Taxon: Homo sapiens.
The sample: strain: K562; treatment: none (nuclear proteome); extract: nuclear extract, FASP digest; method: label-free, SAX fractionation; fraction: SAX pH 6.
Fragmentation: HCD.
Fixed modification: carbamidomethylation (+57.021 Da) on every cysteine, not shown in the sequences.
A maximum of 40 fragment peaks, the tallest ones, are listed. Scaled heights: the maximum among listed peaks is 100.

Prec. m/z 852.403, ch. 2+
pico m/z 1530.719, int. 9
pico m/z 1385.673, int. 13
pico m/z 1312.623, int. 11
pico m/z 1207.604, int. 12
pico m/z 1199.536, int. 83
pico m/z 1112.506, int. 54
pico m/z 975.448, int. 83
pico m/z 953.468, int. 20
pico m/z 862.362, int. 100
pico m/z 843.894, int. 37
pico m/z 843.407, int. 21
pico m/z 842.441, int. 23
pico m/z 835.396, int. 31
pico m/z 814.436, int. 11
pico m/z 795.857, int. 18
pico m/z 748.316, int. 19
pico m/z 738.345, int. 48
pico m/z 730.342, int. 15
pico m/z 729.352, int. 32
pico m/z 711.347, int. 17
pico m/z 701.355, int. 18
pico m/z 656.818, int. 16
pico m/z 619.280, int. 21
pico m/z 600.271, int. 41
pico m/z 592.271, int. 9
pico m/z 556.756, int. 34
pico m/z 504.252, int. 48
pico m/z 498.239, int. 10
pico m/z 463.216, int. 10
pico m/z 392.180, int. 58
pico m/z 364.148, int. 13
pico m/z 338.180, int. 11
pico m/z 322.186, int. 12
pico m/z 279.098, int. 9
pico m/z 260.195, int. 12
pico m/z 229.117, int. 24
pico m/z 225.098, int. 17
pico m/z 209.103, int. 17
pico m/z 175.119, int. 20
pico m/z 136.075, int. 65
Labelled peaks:
mz,ion
136.075,Imm-Y
175.119,y1
225.098,internal SH
229.117,b2
279.098,internal DY
338.180,internal LSH
392.180,b3
504.252,y4
556.756,y9²⁺
592.271,b10-NH3²⁺
600.271,y10²⁺
619.280,y5
656.818,y11²⁺
701.355,a6
711.347,b6-H2O
729.352,b6
738.345,y12²⁺
748.316,y6
795.857,y13²⁺
842.441,b7
843.894,p-NH3²⁺
862.362,y7
975.448,y8
1112.506,y9
1199.536,y10
1312.623,y11
Best match: IDYLSHLNEDNNTR
Estimated confidence: 99%
Explained intensity: 82%; Measured neutral mass: 1702.791 Da; Order not fixed by the main ion series: N11-T13